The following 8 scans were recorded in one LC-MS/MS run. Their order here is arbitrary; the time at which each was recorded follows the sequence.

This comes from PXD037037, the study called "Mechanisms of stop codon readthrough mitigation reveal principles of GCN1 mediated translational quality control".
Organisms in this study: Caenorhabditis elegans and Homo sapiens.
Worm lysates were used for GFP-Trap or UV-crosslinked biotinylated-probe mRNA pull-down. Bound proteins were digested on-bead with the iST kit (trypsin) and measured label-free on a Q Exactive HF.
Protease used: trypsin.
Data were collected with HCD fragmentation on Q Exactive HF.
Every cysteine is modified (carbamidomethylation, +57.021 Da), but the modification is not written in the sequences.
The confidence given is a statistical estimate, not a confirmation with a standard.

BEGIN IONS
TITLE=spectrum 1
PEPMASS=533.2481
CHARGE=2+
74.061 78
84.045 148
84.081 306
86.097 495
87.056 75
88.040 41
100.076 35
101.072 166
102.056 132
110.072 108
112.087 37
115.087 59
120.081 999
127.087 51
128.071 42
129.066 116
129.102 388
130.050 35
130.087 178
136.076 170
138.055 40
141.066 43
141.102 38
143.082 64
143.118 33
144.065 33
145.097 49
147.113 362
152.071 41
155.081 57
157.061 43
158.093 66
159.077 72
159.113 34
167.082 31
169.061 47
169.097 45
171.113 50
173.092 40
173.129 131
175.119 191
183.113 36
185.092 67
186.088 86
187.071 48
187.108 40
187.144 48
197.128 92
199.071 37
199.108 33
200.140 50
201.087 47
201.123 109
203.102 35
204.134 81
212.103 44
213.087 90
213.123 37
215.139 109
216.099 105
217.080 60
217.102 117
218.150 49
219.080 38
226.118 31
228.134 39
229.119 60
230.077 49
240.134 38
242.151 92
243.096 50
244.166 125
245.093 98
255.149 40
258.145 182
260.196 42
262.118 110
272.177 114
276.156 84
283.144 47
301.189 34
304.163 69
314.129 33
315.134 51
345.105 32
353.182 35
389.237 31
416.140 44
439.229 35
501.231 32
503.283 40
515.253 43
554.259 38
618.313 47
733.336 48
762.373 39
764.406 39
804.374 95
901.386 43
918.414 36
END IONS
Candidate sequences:
1. FNADDNIEK | 99%
Peak annotations: 84.045: imm(E-H2O), 84.081: imm(K-NH3), 86.097: imm(L/I), 87.056: imm(N), 88.040: imm(D), 102.056: imm(E), 120.081: imm(F), 129.102: y1-H2O, 130.087: y1-NH3, 147.113: y1, 245.093: b2-NH3, 258.145: y2-H2O, 262.118: b2, 276.156: y2, 345.105: internal-DDN, 389.237: y3, 416.140: internal-NADD, 503.283: y4, 618.313: y5, 733.336: y6, 804.374: y7, 918.414: y8
Recorded at 40.9 min

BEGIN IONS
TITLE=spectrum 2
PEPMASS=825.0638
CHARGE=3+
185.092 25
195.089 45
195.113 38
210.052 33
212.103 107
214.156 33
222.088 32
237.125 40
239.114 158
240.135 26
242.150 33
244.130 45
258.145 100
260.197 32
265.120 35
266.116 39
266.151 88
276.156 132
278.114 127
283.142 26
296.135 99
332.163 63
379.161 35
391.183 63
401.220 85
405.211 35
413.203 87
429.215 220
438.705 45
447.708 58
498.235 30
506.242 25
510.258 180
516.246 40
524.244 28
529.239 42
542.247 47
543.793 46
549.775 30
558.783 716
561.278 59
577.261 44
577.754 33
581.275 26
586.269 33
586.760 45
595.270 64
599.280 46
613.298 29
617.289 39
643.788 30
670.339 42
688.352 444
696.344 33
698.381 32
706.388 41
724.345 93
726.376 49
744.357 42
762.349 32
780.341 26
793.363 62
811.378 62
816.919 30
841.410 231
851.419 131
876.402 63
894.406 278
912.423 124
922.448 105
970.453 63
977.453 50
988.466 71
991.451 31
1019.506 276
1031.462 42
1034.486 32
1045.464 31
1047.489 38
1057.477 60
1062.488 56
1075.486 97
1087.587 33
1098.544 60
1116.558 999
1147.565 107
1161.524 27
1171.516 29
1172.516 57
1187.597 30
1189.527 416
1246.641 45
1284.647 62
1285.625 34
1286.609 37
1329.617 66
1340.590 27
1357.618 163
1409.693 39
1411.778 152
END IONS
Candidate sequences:
1. ASHPPAYSTYNPAPPAYPSLDEK | 99%
Peak annotations: 185.092: internal-PS, 195.113: internal-PP, 212.103: internal-NP, 237.125: internal-TY-CO, 258.145: y2-H2O, 265.120: internal-TY, 266.151: internal-PPA, 276.156: y2, 278.114: internal-YN, 283.142: internal-NPA, 296.135: b3, 332.163: internal-PAY, 379.161: internal-TYN, 391.183: y3, 413.203: internal-PSLD, 429.215: internal-PPAY, 447.708: b9-H2O²⁺, 510.258: y9²⁺, 516.246: internal-PPAYS, 529.239: b10-H2O²⁺, 542.247: internal-PSLDE, 549.775: y10-H2O²⁺, 558.783: y10²⁺, 561.278: b6, 586.269: b11-H2O²⁺, 586.760: b11-NH3²⁺, 595.270: b11²⁺, 613.298: internal-PPAYPS, 643.788: b12²⁺, 670.339: y6-H2O, 688.352: y6, 696.344: a7, 724.345: b7, 793.363: b8-H2O, 811.378: b8, 851.419: y7, 894.406: b9-H2O, 912.423: b9, 922.448: y8, 1019.506: y9, 1047.489: a10, 1057.477: b10-H2O, 1075.486: b10, 1098.544: y10-H2O, 1116.558: y10, 1171.516: b11-H2O, 1187.597: y11, 1189.527: b11, 1284.647: y12, 1329.617: a13, 1340.590: b13-NH3, 1357.618: b13
Recorded at 95.9 min

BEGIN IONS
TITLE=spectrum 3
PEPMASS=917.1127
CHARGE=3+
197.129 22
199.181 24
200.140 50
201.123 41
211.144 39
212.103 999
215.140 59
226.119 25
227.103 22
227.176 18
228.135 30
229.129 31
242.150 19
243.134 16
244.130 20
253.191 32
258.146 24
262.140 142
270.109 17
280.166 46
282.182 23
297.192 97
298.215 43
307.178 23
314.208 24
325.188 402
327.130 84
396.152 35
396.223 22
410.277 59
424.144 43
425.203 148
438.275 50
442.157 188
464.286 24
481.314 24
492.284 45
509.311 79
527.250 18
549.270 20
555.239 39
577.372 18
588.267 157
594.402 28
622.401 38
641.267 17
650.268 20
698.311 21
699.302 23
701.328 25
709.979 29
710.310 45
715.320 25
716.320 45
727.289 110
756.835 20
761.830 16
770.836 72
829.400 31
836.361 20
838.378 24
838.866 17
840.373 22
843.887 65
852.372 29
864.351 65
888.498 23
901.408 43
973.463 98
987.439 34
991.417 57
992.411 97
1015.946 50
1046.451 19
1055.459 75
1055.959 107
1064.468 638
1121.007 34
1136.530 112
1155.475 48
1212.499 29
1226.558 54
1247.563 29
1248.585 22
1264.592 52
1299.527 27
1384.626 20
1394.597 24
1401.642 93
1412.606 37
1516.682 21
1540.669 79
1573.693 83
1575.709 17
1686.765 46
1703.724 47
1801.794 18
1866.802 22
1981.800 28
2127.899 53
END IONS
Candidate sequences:
1. LALPNIPGGDDIGDHQYGSLQYYDK | 99%
Peak annotations: 212.103: internal-PGG, 244.130: y2-H2O, 258.146: internal-GSL, 262.140: y2, 282.182: internal-ALP, 298.215: b3, 325.188: internal-LPN, 327.130: internal-PGGD, 396.223: internal-ALPN, 425.203: y3, 438.275: internal-LPNI, 442.157: internal-PGGDD, 481.314: a5, 492.284: b5-NH3, 509.311: b5, 555.239: internal-PGGDDI, 588.267: y4, 594.402: a6, 622.401: b6, 698.311: y5-H2O, 699.302: y5-NH3, 701.328: y11²⁺, 716.320: y5, 829.400: y6, 843.887: y14²⁺, 901.408: y15²⁺, 973.463: y8, 987.439: y17²⁺, 1015.946: y18²⁺, 1055.459: y19-H2O²⁺, 1055.959: y19-NH3²⁺, 1064.468: y19²⁺, 1121.007: y20²⁺, 1136.530: y9, 1226.558: y22²⁺, 1247.563: y10-NH3, 1264.592: y10, 1384.626: y11-NH3, 1401.642: y11, 1516.682: y12, 1573.693: y13, 1686.765: y14, 1801.794: y15, 2127.899: y19
Recorded at 139.9 min

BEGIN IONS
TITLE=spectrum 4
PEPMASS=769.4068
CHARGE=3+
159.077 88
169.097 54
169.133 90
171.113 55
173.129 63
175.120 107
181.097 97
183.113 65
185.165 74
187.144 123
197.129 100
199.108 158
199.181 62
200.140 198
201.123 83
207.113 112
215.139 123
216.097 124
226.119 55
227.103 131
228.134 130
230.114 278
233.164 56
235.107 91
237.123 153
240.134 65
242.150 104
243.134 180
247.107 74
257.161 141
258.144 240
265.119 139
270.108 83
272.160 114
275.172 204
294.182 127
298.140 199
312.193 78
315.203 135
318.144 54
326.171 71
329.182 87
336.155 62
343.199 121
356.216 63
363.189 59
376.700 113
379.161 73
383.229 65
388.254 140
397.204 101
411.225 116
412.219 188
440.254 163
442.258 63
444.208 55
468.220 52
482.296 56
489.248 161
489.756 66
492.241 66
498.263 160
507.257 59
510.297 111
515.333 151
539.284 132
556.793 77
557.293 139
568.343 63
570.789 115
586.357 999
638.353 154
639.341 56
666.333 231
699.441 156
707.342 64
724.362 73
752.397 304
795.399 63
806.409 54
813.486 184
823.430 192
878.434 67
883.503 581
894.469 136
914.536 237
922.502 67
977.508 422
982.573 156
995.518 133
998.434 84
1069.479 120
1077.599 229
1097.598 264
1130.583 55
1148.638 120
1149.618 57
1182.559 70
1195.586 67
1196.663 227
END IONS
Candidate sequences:
1. VPEAIQNAATYAYTNLPTIQK | 98%
Peak annotations: 169.133: a2, 197.129: b2, 257.161: y2-H2O, 258.144: y2-NH3, 275.172: y2, 294.182: internal-LPT-H2O, 298.140: internal-PEA, 312.193: internal-LPT, 318.144: internal-ATY-H2O, 326.171: b3, 329.182: internal-TNL, 336.155: internal-ATY, 379.161: internal-YTN, 388.254: y3, 397.204: b4, 411.225: internal-PEAI, 440.254: internal-PTIQ, 482.296: a5, 510.297: b5, 539.284: internal-PEAIQ, 568.343: y5-H2O, 586.357: y5, 638.353: b6, 699.441: y6, 752.397: b7, 806.409: b8-NH3, 813.486: y7, 823.430: b8, 894.469: b9, 914.536: y8, 977.508: b10-H2O, 995.518: b10, 1077.599: y9, 1148.638: y10
Another precursor seems to contribute: TGAIVDVPVGDGLLGR (2+), giving 159.077: b2, 175.120: y1, 230.114: b3, 343.199: b4, 515.333: y5, 557.293: b6, 883.503: y9, 982.573: y10, 1097.598: y11, 1196.663: y12
Recorded at 140.9 min

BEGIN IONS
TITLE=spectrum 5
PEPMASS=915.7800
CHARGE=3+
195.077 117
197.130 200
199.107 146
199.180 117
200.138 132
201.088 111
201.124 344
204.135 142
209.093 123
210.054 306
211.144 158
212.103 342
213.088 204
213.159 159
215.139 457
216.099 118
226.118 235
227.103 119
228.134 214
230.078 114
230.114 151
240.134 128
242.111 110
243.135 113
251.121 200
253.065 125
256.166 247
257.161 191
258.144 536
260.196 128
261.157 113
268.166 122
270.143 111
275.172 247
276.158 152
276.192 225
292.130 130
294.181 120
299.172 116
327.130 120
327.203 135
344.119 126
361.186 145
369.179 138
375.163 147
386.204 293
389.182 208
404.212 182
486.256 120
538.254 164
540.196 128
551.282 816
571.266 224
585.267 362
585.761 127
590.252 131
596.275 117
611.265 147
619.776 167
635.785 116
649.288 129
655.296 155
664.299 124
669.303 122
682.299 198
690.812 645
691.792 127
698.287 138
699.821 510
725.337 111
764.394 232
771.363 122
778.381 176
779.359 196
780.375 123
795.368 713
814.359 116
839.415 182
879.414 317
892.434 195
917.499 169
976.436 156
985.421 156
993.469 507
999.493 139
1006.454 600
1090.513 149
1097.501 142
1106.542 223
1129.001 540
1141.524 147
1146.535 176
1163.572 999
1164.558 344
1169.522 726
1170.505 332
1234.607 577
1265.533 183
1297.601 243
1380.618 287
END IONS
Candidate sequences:
1. AAIADTHDPNYQTLAGLNDNVFEQK | 99%
Peak annotations: 197.130: internal-TL-H2O, 200.138: internal-LN-CO, 212.103: internal-PN, 213.088: internal-DP, 215.139: internal-TL, 228.134: internal-LN, 230.078: internal-ND, 230.114: internal-QT, 256.166: b3, 257.161: y2-H2O, 258.144: y2-NH3, 275.172: y2, 292.130: internal-YQ, 327.130: internal-DPN, 327.203: b4, 344.119: internal-NDN, 361.186: internal-NVF, 375.163: internal-PNY, 386.204: y3-H2O, 389.182: b8-H2O²⁺, 404.212: y3, 551.282: y4, 585.267: b11²⁺, 649.288: b12²⁺, 690.812: b13-H2O²⁺, 699.821: b13²⁺, 764.394: y6, 780.375: y14-NH3²⁺, 795.368: b8, 879.414: y7, 976.436: y8-NH3, 993.469: y8, 1006.454: b10, 1106.542: y9, 1141.524: a11, 1146.535: y10-NH3, 1163.572: y10, 1169.522: b11, 1234.607: y11, 1297.601: b12, 1380.618: b13-H2O
Recorded at 126.8 min

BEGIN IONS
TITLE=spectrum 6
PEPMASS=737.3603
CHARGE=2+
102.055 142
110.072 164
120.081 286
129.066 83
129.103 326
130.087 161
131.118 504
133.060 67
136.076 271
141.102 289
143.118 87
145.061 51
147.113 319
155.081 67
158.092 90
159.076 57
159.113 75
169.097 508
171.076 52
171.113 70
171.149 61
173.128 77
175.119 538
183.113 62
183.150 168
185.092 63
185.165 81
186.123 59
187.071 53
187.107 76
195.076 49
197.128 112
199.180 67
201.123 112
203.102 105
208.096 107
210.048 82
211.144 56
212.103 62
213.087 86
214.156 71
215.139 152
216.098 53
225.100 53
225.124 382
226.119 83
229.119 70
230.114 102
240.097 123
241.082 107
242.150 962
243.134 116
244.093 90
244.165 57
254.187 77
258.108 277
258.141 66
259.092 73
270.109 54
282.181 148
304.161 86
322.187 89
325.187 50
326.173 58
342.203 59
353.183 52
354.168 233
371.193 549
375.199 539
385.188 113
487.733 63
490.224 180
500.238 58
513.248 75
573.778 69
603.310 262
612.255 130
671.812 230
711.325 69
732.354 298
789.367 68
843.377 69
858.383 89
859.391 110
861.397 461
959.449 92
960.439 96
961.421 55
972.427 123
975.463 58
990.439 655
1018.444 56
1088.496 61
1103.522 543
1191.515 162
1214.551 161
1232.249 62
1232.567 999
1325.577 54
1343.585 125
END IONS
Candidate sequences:
1. IQELEEELDAER | 99%
Peak annotations: 102.055: imm(E), 158.092: y1-NH3, 159.076: internal-DA-CO, 175.119: y1, 187.071: internal-DA, 201.123: internal-LD-CO, 214.156: a2, 215.139: internal-EL-CO, 225.124: b2-NH3, 229.119: internal-LD, 230.114: internal-QE-CO, 240.097: internal-QE-H2O, 241.082: internal-EE-H2O, 242.150: b2, 243.134: internal-EL, 258.108: internal-QE, 259.092: internal-EE, 304.161: y2, 353.183: b3-H2O, 354.168: b3-NH3, 371.193: b3, 375.199: y3, 490.224: y4, 500.238: internal-QELE, 603.310: y5, 671.812: y11-H2O²⁺, 732.354: y6, 861.397: y7, 972.427: y8-H2O, 990.439: y8, 1103.522: y9, 1214.551: y10-H2O, 1232.567: y10
Recorded at 89.7 min

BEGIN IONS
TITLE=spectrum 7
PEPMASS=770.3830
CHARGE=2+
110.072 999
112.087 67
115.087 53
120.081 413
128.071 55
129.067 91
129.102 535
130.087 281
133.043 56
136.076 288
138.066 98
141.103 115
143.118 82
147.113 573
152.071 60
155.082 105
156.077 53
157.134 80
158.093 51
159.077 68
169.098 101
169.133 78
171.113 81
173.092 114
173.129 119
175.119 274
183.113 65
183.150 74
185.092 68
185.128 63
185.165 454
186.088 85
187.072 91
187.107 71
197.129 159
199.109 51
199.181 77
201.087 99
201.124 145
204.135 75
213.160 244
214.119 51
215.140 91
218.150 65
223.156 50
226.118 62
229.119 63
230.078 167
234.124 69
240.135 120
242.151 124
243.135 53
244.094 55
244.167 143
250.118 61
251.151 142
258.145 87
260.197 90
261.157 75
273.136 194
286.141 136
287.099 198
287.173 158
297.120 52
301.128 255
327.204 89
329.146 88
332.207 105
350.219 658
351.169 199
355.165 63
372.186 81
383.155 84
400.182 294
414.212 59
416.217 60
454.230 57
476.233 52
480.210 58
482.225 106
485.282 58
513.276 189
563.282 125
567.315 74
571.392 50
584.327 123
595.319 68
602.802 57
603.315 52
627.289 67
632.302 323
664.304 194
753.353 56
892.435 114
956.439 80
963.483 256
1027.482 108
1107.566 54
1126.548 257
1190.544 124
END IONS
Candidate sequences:
1. VLHYASELFEGM(ox)K | 99%
Peak annotations: 110.072: imm(H), 120.081: imm(F), 129.102: y1-H2O, 130.087: y1-NH3, 136.076: imm(Y), 147.113: y1, 185.165: a2, 213.160: b2, 287.173: y3-CH4SO, 332.207: b3-H2O, 350.219: b3, 351.169: y3, 414.212: internal-LHY, 416.217: y4-CH4SO, 480.210: y4, 513.276: b4, 563.282: y5-CH4SO, 584.327: b5, 627.289: y5, 632.302: y11-CH4SO²⁺, 664.304: y11²⁺, 892.435: y8-CH4SO, 956.439: y8, 963.483: y9-CH4SO, 1027.482: y9, 1126.548: y10-CH4SO, 1190.544: y10
Recorded at 92.9 min

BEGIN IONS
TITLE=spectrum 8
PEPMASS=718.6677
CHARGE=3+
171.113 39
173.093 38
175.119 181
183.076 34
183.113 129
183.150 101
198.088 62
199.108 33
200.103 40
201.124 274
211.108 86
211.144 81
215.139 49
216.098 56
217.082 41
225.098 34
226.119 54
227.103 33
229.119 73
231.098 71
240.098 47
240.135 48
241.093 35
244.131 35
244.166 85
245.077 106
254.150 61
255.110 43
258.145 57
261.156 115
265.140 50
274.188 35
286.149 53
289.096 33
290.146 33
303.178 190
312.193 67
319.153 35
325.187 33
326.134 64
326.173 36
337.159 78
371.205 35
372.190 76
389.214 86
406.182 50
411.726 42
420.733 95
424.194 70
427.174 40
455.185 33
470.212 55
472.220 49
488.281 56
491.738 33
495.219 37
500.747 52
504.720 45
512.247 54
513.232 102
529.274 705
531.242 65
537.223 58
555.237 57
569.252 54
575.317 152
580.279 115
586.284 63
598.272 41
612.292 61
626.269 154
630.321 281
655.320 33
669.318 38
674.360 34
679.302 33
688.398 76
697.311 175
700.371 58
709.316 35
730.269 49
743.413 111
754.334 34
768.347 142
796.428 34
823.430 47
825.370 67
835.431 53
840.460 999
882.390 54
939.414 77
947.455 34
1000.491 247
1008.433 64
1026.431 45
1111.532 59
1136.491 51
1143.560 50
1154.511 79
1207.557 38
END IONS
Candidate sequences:
1. AQHSMAAAGGGSQCPLTPEQR | 99%
Peak annotations: 171.113: internal-TP-CO, 175.119: y1, 183.076: b2-NH3, 183.150: internal-PL-CO, 198.088: internal-SQ-H2O, 199.108: internal-TP, 200.103: b2, 211.144: internal-PL, 215.139: internal-LT, 216.098: internal-SQ, 225.098: internal-HS, 227.103: internal-PE, 265.140: y4²⁺, 286.149: y2-NH3, 289.096: internal-QC, 303.178: y2, 312.193: internal-PLT, 319.153: b3-H2O, 337.159: b3, 406.182: b4-H2O, 411.726: y7-H2O²⁺, 420.733: y7²⁺, 424.194: b4, 427.174: internal-HSMA, 470.212: b11²⁺, 472.220: internal-CPLT, 491.738: y8-H2O²⁺, 500.747: y8²⁺, 504.720: b12-H2O²⁺, 512.247: y4-NH3, 529.274: y4, 537.223: b5-H2O, 555.237: b5, 626.269: b6, 630.321: y5, 669.318: a7, 679.302: b7-H2O, 697.311: b7, 743.413: y6, 754.334: b16-NH3²⁺, 768.347: b8, 823.430: y7-NH3, 825.370: b9, 840.460: y7, 882.390: b10, 939.414: b11, 1000.491: y8, 1008.433: b12-H2O, 1111.532: y9-NH3, 1136.491: b13-H2O, 1154.511: b13
Recorded at 47.6 min